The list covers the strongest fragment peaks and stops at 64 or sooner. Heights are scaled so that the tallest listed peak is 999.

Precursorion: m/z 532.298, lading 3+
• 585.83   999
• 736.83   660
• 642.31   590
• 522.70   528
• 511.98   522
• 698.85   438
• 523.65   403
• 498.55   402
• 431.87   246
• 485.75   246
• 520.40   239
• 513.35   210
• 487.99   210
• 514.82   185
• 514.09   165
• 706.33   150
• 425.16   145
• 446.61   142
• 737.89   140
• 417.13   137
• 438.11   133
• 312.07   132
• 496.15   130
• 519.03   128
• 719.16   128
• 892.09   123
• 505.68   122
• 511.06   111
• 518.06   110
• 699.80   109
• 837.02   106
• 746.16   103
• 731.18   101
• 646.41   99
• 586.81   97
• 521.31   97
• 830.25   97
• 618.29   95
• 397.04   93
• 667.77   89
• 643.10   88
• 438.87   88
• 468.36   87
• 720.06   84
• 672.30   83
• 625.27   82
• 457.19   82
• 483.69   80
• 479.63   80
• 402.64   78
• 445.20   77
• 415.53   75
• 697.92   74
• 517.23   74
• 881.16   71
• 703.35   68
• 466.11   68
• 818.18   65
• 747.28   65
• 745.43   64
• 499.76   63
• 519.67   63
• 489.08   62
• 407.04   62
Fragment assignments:
m/z 487.99: y4
m/z 745.43: y6
m/z 457.19: y8^2
m/z 485.75: y9^2
m/z 585.83: y11^2
m/z 642.31: y12^2
m/z 698.85: y13^2
m/z 498.55: y14^3
m/z 312.07: b3
m/z 425.16: b4
m/z 625.27: b6
m/z 646.41: b13^2
m/z 489.08: y4 isotope
Interpretation: TPLIISGPAEKPSER (99%)
Calculated monoisotopic mass: 1593.8726 Da
Matched intensity: 33%
From protein: Protein translocase subunit SecA (KP509_02G067600, A0A8T2V6N6)
Protein positions: 313-327
Residues the ladder does not order: I5-S6, P8-A9, E10-K11, P12-S13, E14-R15

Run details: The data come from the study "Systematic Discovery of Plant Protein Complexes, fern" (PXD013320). The sample was sourced from Ceratopteris richardii. Proteins were digested with trypsin. The mass spectrometer used for acquisition was Orbitrap Fusion. Low-resolution MS/MS; allow 0.5 m/z on fragment masses.